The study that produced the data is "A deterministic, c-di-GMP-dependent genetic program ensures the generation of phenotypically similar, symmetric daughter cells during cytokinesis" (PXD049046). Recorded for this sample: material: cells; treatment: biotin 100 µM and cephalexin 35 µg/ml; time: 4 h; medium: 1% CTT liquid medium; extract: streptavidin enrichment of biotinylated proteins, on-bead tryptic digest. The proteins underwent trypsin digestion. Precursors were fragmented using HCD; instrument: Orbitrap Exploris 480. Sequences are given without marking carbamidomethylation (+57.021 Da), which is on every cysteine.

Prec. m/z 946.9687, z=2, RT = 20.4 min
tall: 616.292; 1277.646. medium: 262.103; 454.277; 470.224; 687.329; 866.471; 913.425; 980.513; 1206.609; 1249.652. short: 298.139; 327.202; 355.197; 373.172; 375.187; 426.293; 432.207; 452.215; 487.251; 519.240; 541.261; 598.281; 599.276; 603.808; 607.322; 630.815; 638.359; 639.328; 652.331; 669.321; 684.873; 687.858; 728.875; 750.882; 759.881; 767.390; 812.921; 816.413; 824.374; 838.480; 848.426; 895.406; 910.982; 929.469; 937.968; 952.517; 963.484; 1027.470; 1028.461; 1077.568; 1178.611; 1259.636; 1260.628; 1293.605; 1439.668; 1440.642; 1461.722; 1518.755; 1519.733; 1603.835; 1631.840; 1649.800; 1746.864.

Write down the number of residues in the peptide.
Its length is 18 residues.

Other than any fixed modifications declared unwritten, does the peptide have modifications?
Modifications to report: none.

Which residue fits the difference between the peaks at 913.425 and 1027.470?
A residue mass of 114.043, that of asparagine (N), matches the observed gap of 114.045.

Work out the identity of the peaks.
262.10  y2 +DQ
375.19  y3 +L
432.21  y4 +G
519.24  y5 +S
616.29  y6 +P
687.33  y7 +A
913.43  y9 +PE
1027.47  y10 +N
1439.67  y14
1649.80  y16 +PL
454.28  b4
638.36  b6 +PS
866.47  b8 +EV
980.51  b9 +N
1077.57  b10 +P
1206.61  b11 +E
603.81  b11^2
1277.65  b12 +A
639.33  b12^2
687.86  b13^2 +P
1461.72  b14 +S
1518.76  b15 +G
759.88  b15^2
1631.84  b16 +L
1746.86  b17 +D
598.28  y6-18
669.32  y7-18
895.41  y9-18
963.48  b9-17
1259.64  b12-18
1260.63  b12-17
630.82  b12-17^2
750.88  b15-18^2
838.48  a8
952.52  a9
1178.61  a11
1249.65  a12
1603.84  a16
937.97  precursor-18^2
298.14  internal PEA
355.20  internal PSGL
373.17  internal SGLD
470.22  internal PSGLD

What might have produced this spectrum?
RSPLPSEVNPEAPSGLDQ (0.99)

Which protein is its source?
Protein kinase (BHS09_05585, A0AAE6KQS2), residues 453 to 470; the same sequence is also encoded elsewhere (other genes: 1).

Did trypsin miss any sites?
missed=1; after R1.

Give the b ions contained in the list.
b4, b6, b8, b9, b10, b11, b12, b13, b14, b15, b16 and b17.